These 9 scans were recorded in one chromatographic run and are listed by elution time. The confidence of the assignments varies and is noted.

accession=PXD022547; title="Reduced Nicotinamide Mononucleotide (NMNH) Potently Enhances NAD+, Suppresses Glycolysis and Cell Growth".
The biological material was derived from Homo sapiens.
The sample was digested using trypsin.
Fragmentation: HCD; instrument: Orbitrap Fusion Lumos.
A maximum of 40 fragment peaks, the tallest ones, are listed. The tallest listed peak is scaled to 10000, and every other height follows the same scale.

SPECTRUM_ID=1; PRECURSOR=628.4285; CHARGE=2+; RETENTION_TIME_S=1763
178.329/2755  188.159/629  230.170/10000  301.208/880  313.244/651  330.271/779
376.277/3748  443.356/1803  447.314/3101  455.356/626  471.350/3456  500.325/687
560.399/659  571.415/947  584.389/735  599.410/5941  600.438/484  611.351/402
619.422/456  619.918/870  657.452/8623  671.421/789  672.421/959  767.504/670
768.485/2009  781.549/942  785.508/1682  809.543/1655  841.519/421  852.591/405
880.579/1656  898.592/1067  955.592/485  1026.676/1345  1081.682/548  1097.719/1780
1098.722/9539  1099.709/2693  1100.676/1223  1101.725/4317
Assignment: K[TMT6plex]IQPLAK[TMT6plex]
Certainty: 90%
Explained intensity: 60%
Annotation: 230.17 -> intact tag | 330.27 -> a1 | 376.28 -> y1 | 443.36 -> a2 | 447.31 -> y2 | 471.35 -> b2 | 560.40 -> y3 | 571.42 -> a3 | 599.41 -> b3 | 619.42 -> parent-H2O++ | 619.92 -> parent-NH3++ | 657.45 -> y4 | 768.49 -> y5-NH3 | 781.55 -> a5 | 785.51 -> y5 | 809.54 -> b5 | 852.59 -> a6 | 880.58 -> b6 | 898.59 -> y6

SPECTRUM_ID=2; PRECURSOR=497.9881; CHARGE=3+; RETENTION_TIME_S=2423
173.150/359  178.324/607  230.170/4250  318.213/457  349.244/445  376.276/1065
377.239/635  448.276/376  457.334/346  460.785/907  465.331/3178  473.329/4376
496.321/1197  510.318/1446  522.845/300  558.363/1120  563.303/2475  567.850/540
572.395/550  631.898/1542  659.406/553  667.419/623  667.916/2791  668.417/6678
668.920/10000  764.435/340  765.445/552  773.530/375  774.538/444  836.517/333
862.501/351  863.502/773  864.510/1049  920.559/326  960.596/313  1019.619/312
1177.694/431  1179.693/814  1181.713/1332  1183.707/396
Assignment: [TMT6plex]-FADK[TMT6plex]VPK[TMT6plex]
Certainty: 99%
Explained intensity: 39%
Termini: one end was not made by the enzyme
Annotation: 230.17 -> intact tag | 349.24 -> a1 | 376.28 -> y1 | 377.24 -> b1 | 448.28 -> b2 | 460.79 -> b4++ | 465.33 -> y4++ | 473.33 -> y2 | 510.32 -> b5++ | 522.85 -> y5++ | 558.36 -> y6++ | 563.30 -> b3 | 572.40 -> y3 | 920.56 -> b4

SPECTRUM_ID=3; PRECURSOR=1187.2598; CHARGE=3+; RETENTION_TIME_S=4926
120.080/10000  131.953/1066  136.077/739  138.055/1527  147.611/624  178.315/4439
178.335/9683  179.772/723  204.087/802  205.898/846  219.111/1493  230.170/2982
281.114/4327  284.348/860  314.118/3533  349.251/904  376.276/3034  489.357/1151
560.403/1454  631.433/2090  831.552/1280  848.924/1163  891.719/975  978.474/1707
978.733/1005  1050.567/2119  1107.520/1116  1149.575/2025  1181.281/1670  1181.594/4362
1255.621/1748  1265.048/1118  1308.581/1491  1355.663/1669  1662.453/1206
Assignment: none found

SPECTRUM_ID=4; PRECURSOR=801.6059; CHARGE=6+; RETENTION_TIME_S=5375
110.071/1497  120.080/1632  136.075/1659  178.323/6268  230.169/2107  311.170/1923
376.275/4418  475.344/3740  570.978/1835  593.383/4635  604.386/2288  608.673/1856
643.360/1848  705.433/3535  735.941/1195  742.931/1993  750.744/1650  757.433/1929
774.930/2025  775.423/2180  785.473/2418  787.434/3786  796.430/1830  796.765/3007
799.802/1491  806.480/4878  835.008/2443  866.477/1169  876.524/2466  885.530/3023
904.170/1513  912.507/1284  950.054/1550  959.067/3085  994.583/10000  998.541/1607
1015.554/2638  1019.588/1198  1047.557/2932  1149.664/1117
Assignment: none found

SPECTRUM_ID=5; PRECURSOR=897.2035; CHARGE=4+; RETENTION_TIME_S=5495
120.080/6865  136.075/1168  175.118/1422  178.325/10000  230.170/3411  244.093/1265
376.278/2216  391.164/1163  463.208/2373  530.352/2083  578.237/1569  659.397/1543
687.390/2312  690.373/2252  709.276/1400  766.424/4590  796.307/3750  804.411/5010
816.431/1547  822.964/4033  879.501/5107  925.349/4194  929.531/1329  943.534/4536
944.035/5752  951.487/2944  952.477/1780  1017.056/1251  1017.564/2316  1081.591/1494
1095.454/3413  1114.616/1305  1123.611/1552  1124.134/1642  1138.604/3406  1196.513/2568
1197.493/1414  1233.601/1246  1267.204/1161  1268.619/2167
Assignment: [TMT6plex]-DLTQEQTEK[TMT6plex]LLQFQDLTGIESMDQC[Carbamidomethyl]R isolated at M+1
Certainty: 95%
Explained intensity: 68%
Annotation: 120.08 -> imm. F | 175.12 -> y1 | 230.17 -> intact tag | 244.09 -> internal QD | 391.16 -> internal FQD | 463.21 -> y3 | 578.24 -> y4 | 659.40 -> a4 | 687.39 -> b4 | 709.28 -> y5 | 766.42 -> b9++ | 796.31 -> y6 | 804.41 -> y18+++ | 816.43 -> b5 | 822.96 -> b10++ | 879.50 -> b11++ | 925.35 -> y7 | 943.53 -> b12++ | 944.04 -> b12++ M+1 | 1017.06 -> b13++ | 1017.56 -> b13++ M+1 | 1095.45 -> y9 | 1138.60 -> b15++ | 1196.51 -> y10

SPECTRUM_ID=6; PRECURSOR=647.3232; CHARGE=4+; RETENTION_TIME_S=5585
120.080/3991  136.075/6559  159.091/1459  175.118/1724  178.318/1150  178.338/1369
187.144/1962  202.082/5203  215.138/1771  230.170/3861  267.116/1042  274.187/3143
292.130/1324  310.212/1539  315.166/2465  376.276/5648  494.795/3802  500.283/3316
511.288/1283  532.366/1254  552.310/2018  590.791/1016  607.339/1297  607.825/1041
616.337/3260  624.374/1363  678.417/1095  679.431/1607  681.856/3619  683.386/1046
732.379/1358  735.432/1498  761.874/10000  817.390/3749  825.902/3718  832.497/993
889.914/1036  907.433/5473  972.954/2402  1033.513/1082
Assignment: SNILTLMYQC[Carbamidomethyl]MQDK[TMT6plex]MPEVR
Certainty: 99%
Explained intensity: 71%
Annotation: 136.08 -> imm. Y | 175.12 -> y1 | 187.14 -> internal LT-CO | 202.08 -> b2 | 215.14 -> internal LT | 230.17 -> intact tag | 274.19 -> y2 | 292.13 -> internal YQ | 315.17 -> b3 | 494.80 -> y6++ | 500.28 -> y4 | 511.29 -> b5-H2O | 552.31 -> y7++ | 607.83 -> y8-NH3++ | 616.34 -> y8++ | 624.37 -> b6-H2O | 681.86 -> y9++ | 761.87 -> y10++ | 817.39 -> y11-NH3++ | 825.90 -> y11++ | 907.43 -> y12++ | 972.95 -> y13++

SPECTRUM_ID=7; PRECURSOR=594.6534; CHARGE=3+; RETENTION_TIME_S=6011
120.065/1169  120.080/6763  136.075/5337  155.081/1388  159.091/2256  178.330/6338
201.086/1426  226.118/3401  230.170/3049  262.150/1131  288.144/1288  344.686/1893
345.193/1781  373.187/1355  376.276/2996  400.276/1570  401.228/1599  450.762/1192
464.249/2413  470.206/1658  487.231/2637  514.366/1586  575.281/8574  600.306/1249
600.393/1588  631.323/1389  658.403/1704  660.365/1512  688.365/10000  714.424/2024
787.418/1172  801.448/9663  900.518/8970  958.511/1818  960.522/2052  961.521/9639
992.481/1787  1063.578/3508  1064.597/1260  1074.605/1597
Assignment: [TMT6plex]-GC[Carbamidomethyl]QLLVYPGAFNLT
Certainty: 90%
Explained intensity: 54%
Termini: one end was not made by the enzyme
Annotation: 120.07 -> y1 | 120.08 -> imm. F | 136.08 -> imm. Y | 155.08 -> internal PG | 226.12 -> internal PGA | 230.17 -> intact tag | 373.19 -> internal PGAF | 487.23 -> internal PGAFN | 575.28 -> b3 | 660.37 -> a4 | 688.37 -> b4 | 801.45 -> b5 | 900.52 -> b6 | 1063.58 -> b7

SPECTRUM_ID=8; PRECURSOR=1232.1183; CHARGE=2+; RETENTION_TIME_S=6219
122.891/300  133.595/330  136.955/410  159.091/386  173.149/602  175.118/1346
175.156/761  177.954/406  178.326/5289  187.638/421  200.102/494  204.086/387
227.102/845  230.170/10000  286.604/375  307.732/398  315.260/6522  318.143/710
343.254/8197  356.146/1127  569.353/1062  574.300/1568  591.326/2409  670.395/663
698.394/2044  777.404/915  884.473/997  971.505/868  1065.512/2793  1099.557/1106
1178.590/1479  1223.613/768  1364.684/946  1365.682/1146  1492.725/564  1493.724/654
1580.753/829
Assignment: [TMT6plex]-LPEEWSQWLGGSSWPGYVR
Certainty: 99%
Explained intensity: 82%
Annotation: 159.09 -> imm. W | 175.12 -> y1 | 227.10 -> internal PE | 230.17 -> intact tag | 315.26 -> a1 | 318.14 -> internal PGY | 343.25 -> b1 | 356.15 -> internal PEE | 569.35 -> b3 | 574.30 -> y5-NH3 | 591.33 -> y5 | 670.40 -> a4 | 698.39 -> b4 | 777.40 -> y6 | 884.47 -> b5 | 971.51 -> b6 | 1065.51 -> y10 | 1099.56 -> b7 | 1178.59 -> y11 | 1223.61 -> parent-NH3++ | 1364.68 -> y12 | 1365.68 -> y12 M+1 | 1492.73 -> y13 | 1493.72 -> y13 M+1

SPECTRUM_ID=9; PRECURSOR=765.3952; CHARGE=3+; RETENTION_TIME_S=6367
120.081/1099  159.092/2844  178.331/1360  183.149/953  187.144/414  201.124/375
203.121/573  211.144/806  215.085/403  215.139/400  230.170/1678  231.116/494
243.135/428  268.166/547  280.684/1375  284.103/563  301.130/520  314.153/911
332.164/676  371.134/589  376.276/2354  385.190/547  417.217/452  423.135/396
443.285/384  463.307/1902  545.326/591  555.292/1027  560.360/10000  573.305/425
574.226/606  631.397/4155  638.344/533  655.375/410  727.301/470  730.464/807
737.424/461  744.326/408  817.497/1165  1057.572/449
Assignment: DSWNAGIMTVMSALSVAPSK[TMT6plex]
Certainty: 90%
Explained intensity: 73%
Annotation: 159.09 -> imm. W | 201.12 -> internal TV | 203.12 -> internal VM-CO | 230.17 -> intact tag | 231.12 -> internal VM | 268.17 -> internal VAP | 280.68 -> y3++ | 301.13 -> internal WN | 314.15 -> internal MTV-H2O | 332.16 -> internal MTV | 371.13 -> b3-H2O | 376.28 -> y1 | 463.31 -> y2 | 560.36 -> y3 | 574.23 -> b5 | 631.40 -> y4 | 727.30 -> b7-NH3 | 730.46 -> y5 | 744.33 -> b7 | 817.50 -> y6